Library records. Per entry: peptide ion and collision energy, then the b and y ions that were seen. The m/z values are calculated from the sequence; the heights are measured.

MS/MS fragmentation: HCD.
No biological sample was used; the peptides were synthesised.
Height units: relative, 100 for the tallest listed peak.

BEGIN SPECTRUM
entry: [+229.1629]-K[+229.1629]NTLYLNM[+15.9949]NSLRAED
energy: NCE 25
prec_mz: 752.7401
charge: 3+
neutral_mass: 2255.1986
| mass/charge | I | ion |
| :-: | :-: | :-: |
| 458.305 | 100.0 | b4++ |
| 539.837 | 50.0 | b5++ |
| 596.379 | 100.0 | b6++ |
END SPECTRUM

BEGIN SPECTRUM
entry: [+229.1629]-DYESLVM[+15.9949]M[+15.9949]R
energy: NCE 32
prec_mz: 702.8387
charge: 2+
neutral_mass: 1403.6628
| mass/charge | I | ion |
| :-: | :-: | :-: |
| 175.119 | 56.0 | y1 |
| 322.154 | 7.0 | y2 |
| 345.197 | 67.0 | b1 |
| 508.260 | 19.0 | b2 |
| 637.303 | 42.0 | b3 |
| 724.335 | 42.0 | b4 |
| 768.374 | 6.0 | y6 |
| 837.419 | 96.0 | b5 |
| 936.488 | 100.0 | b6 |
| 1060.480 | 7.0 | y8 |
| 1083.523 | 16.0 | b7 |
END SPECTRUM

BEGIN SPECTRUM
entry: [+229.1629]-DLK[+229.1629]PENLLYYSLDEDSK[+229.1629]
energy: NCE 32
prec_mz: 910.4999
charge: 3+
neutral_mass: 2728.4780
| mass/charge | I | ion |
| :-: | :-: | :-: |
| 345.197 | 8.2 | b1 |
| 376.276 | 10.2 | y1 |
| 408.273 | 11.2 | b3++ |
| 458.281 | 3.1 | b2 |
| 463.308 | 38.8 | y2 |
| 521.321 | 12.2 | b5++ |
| 578.335 | 44.9 | y3 |
| 593.295 | 1.0 | y8++ |
| 634.884 | 69.4 | b7++ |
| 691.426 | 100.0 | b8++ |
| 707.377 | 24.5 | y4 |
| 772.958 | 72.5 | b9++ |
| 815.539 | 10.2 | b3 |
| 822.404 | 34.7 | y5 |
| 854.490 | 30.6 | b10++ |
| 898.006 | 19.4 | b11++ |
| 935.488 | 18.4 | y6 |
| 954.548 | 3.1 | b12++ |
| 1012.061 | 13.3 | b13++ |
| 1022.520 | 33.7 | y7 |
| 1041.635 | 1.0 | b5 |
| 1076.583 | 3.1 | b14++ |
| 1134.096 | 7.1 | b15++ |
| 1136.609 | 1.0 | y15++ |
| 1155.677 | 3.1 | b6 |
| 1185.584 | 24.5 | y8 |
| 1193.151 | 3.1 | y16++ |
| 1268.761 | 4.1 | b7 |
| 1348.647 | 18.4 | y9 |
| 1381.846 | 5.1 | b8 |
| 1461.731 | 4.1 | y10 |
| 1544.909 | 2.0 | b9 |
| 1914.953 | 1.0 | y14 |
END SPECTRUM

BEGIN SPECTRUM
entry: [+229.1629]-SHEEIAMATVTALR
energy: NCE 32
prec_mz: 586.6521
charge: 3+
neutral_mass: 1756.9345
| mass/charge | I | ion |
| :-: | :-: | :-: |
| 175.119 | 14.0 | y1 |
| 227.634 | 3.0 | b2++ |
| 288.203 | 2.0 | y2 |
| 292.156 | 15.0 | b3++ |
| 317.202 | 1.0 | b1 |
| 356.677 | 100.0 | b4++ |
| 359.240 | 5.0 | y3 |
| 413.219 | 65.0 | b5++ |
| 448.737 | 82.0 | b6++ |
| 454.261 | 11.0 | b2 |
| 460.288 | 20.0 | y4 |
| 514.258 | 8.0 | b7++ |
| 549.776 | 5.0 | b8++ |
| 559.356 | 15.0 | y5 |
| 583.304 | 7.0 | b3 |
| 600.300 | 1.0 | b9++ |
| 660.404 | 35.0 | y6 |
| 712.346 | 22.0 | b4 |
| 731.441 | 37.0 | y7 |
| 825.430 | 7.0 | b5 |
| 862.482 | 22.0 | y8 |
| 896.468 | 9.0 | b6 |
| 933.519 | 18.0 | y9 |
| 1027.508 | 1.0 | b7 |
| 1046.603 | 3.0 | y10 |
END SPECTRUM

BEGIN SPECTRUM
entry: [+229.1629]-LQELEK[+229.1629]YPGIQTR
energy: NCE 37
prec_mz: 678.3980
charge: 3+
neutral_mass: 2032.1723
| mass/charge | I | ion |
| :-: | :-: | :-: |
| 175.119 | 47.0 | y1 |
| 276.167 | 9.0 | y2 |
| 336.195 | 3.0 | y6++ |
| 343.254 | 40.0 | b1 |
| 404.225 | 8.0 | y3 |
| 471.313 | 24.0 | b2 |
| 517.309 | 3.0 | y4 |
| 574.331 | 9.0 | y5 |
| 596.356 | 33.0 | y8++ |
| 600.355 | 100.0 | b3 |
| 660.877 | 10.0 | y9++ |
| 671.383 | 85.0 | y6 |
| 681.905 | 60.0 | b7++ |
| 713.440 | 18.0 | b4 |
| 717.419 | 24.0 | y10++ |
| 730.432 | 5.0 | b8++ |
| 758.942 | 67.0 | b9++ |
| 781.941 | 18.0 | y11++ |
| 815.484 | 28.0 | b10++ |
| 834.447 | 30.0 | y7 |
| 842.482 | 24.0 | b5 |
| 845.970 | 35.0 | y12++ |
| 879.514 | 18.0 | b11++ |
| 930.038 | 35.0 | b12++ |
| 1191.705 | 8.0 | y8 |
| 1199.740 | 2.0 | b6 |
| 1320.747 | 7.0 | y9 |
| 1362.803 | 3.0 | b7 |
| 1433.831 | 4.0 | y10 |
| 1562.874 | 3.0 | y11 |
END SPECTRUM

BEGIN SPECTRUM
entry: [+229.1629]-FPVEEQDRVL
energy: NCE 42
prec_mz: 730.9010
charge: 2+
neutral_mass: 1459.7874
| mass/charge | I | ion |
| :-: | :-: | :-: |
| 132.102 | 4.0 | y1 |
| 231.170 | 22.0 | y2 |
| 377.239 | 100.0 | b1 |
| 387.271 | 84.0 | y3 |
| 474.291 | 12.0 | b2 |
| 502.298 | 8.0 | y4 |
| 573.360 | 33.0 | b3 |
| 615.819 | 15.0 | b8++ |
| 630.357 | 25.0 | y5 |
| 702.402 | 35.0 | b4 |
| 759.400 | 25.0 | y6 |
| 831.445 | 19.0 | b5 |
| 888.442 | 13.0 | y7 |
| 959.504 | 4.0 | b6 |
| 987.511 | 9.0 | y8 |
| 1074.531 | 12.0 | b7 |
| 1084.563 | 72.0 | y9 |
END SPECTRUM

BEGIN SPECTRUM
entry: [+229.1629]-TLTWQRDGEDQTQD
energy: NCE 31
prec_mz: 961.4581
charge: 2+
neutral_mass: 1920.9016
| mass/charge | I | ion |
| :-: | :-: | :-: |
| 262.103 | 6.0 | y2 |
| 331.218 | 17.0 | b1 |
| 363.151 | 4.0 | y3 |
| 444.302 | 12.0 | b2 |
| 491.210 | 4.0 | y4 |
| 545.350 | 12.0 | b3 |
| 565.811 | 22.0 | b7++ |
| 594.322 | 2.0 | b8++ |
| 606.237 | 2.0 | y5 |
| 658.843 | 10.0 | b9++ |
| 716.357 | 100.0 | b10++ |
| 731.429 | 6.0 | b4 |
| 780.386 | 15.0 | b11++ |
| 792.301 | 3.0 | y7 |
| 830.910 | 14.0 | b12++ |
| 859.488 | 6.0 | b5 |
| 894.939 | 37.0 | b13++ |
| 1015.589 | 3.0 | b6 |
| 1063.429 | 2.0 | y9 |
| 1130.616 | 7.0 | b7 |
| 1191.487 | 3.0 | y10 |
| 1377.567 | 6.0 | y11 |
| 1431.707 | 6.0 | b10 |
| 1478.614 | 6.0 | y12 |
| 1591.698 | 5.0 | y13 |
END SPECTRUM

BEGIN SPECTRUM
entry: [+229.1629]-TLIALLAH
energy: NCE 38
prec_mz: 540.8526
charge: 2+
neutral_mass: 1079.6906
| mass/charge | I | ion |
| :-: | :-: | :-: |
| 156.077 | 100.0 | y1 |
| 227.114 | 30.0 | y2 |
| 331.218 | 7.0 | b1 |
| 340.198 | 4.0 | y3 |
| 444.302 | 14.0 | b2 |
| 557.386 | 18.0 | b3 |
| 628.423 | 44.0 | b4 |
| 741.507 | 28.0 | b5 |
| 854.591 | 7.0 | b6 |
| 925.628 | 2.0 | b7 |
END SPECTRUM

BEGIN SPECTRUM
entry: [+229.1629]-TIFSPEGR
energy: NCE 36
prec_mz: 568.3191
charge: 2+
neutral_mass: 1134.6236
| mass/charge | I | ion |
| :-: | :-: | :-: |
| 175.119 | 95.0 | y1 |
| 232.140 | 100.0 | y2 |
| 444.302 | 41.0 | b2 |
| 458.236 | 18.0 | y4 |
| 545.268 | 14.0 | y5 |
| 591.370 | 49.0 | b3 |
| 678.402 | 100.0 | b4 |
| 904.498 | 56.0 | b6 |
| 961.519 | 33.0 | b7 |
END SPECTRUM

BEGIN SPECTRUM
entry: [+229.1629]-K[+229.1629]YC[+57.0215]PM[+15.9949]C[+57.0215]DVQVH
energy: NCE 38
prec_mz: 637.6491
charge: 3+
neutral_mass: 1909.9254
| mass/charge | I | ion |
| :-: | :-: | :-: |
| 156.077 | 100.0 | y1 |
| 255.145 | 18.0 | y2 |
| 294.218 | 3.0 | b1++ |
| 375.749 | 4.0 | b2++ |
| 383.204 | 1.0 | y3 |
| 455.765 | 27.0 | b3++ |
| 482.272 | 2.0 | y4 |
| 504.291 | 2.0 | b4++ |
| 577.809 | 10.0 | b5++ |
| 587.428 | 5.0 | b1 |
| 657.824 | 3.0 | b6++ |
| 715.338 | 38.0 | b7++ |
| 750.491 | 2.0 | b2 |
| 764.872 | 9.0 | b8++ |
| 828.901 | 5.0 | b9++ |
| 910.522 | 4.0 | b3 |
END SPECTRUM

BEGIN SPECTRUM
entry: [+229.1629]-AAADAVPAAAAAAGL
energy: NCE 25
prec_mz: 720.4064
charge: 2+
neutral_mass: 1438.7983
| mass/charge | I | ion |
| :-: | :-: | :-: |
| 189.123 | 6.1 | y2 |
| 260.160 | 4.1 | y3 |
| 331.198 | 6.1 | y4 |
| 402.235 | 4.1 | y5 |
| 558.308 | 2.0 | b4 |
| 629.346 | 6.1 | b5 |
| 712.399 | 8.2 | y9 |
| 728.414 | 100.0 | b6 |
| 896.504 | 6.1 | b8 |
| 967.541 | 6.1 | b9 |
| 1038.578 | 6.1 | b10 |
| 1109.615 | 6.1 | b11 |
| 1180.652 | 2.0 | b12 |
END SPECTRUM

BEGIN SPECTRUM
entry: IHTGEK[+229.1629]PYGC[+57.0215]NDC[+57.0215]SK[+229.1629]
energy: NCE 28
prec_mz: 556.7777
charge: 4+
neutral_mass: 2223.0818
| mass/charge | I | ion |
| :-: | :-: | :-: |
| 232.158 | 5.0 | y2++ |
| 251.150 | 19.0 | b2 |
| 312.173 | 13.0 | y3++ |
| 352.198 | 4.0 | b3 |
| 369.686 | 5.0 | y4++ |
| 376.276 | 51.0 | y1 |
| 404.891 | 2.0 | b9+++ |
| 426.708 | 4.0 | y5++ |
| 448.264 | 63.0 | b6++ |
| 463.308 | 100.0 | y2 |
| 496.249 | 3.0 | b11+++ |
| 496.790 | 5.0 | b7++ |
| 534.591 | 29.0 | b12+++ |
| 578.322 | 30.0 | b8++ |
| 587.934 | 9.0 | b13+++ |
| 606.832 | 27.0 | b9++ |
| 623.338 | 41.0 | y3 |
| 665.292 | 5.0 | y9++ |
| 686.848 | 22.0 | b10++ |
| 738.365 | 12.0 | y4 |
| 743.869 | 11.0 | b11++ |
| 801.383 | 28.0 | b12++ |
| 881.398 | 3.0 | b13++ |
END SPECTRUM

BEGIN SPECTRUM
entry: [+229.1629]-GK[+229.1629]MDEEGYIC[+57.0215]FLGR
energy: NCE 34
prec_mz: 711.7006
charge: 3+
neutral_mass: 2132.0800
| mass/charge | I | ion |
| :-: | :-: | :-: |
| 175.119 | 17.0 | y1 |
| 232.140 | 6.0 | y2 |
| 287.192 | 2.0 | b1 |
| 322.728 | 4.0 | b2++ |
| 345.224 | 4.0 | y3 |
| 388.249 | 4.0 | b3++ |
| 445.762 | 100.0 | b4++ |
| 492.293 | 5.0 | y4 |
| 510.283 | 16.0 | b5++ |
| 574.805 | 19.0 | b6++ |
| 603.315 | 21.0 | b7++ |
| 652.324 | 11.0 | y5 |
| 684.847 | 32.0 | b8++ |
| 741.389 | 23.0 | b9++ |
| 765.408 | 8.0 | y6 |
| 821.404 | 14.0 | b10++ |
| 894.939 | 6.0 | b11++ |
| 928.471 | 2.0 | y7 |
| 951.481 | 2.0 | b12++ |
| 979.991 | 6.0 | b13++ |
| 985.492 | 9.0 | y8 |
| 1114.535 | 5.0 | y9 |
| 1243.578 | 13.0 | y10 |
END SPECTRUM